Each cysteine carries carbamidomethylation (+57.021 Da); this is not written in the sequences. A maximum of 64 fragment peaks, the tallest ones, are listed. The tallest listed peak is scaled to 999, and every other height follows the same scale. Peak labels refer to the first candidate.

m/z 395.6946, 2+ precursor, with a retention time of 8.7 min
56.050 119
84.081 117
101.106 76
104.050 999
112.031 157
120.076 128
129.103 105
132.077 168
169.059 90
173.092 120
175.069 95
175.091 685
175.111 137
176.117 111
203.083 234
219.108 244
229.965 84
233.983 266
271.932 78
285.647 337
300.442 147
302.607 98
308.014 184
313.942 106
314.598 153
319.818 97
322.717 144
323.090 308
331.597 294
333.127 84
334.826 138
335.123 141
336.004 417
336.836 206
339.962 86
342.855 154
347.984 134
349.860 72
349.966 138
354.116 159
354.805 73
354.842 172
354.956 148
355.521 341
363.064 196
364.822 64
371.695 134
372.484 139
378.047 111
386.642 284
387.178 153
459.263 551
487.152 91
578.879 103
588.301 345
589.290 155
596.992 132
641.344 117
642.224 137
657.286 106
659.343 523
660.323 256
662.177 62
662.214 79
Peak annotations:
104.050 Imm-M
175.091 a2
459.263 y4
659.343 y6
588.301 y5
203.083 b2
387.178 parent-NH3 2+
641.344 y6-H2O
Peptide call: MAEGQVR [favoured, 80%]
Measured neutral mass: 789.375 Da

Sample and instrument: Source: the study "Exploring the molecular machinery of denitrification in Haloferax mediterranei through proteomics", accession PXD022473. The sample was sourced from Haloferax mediterranei ATCC 33500. Digested with trypsin. Fragmentation by CID.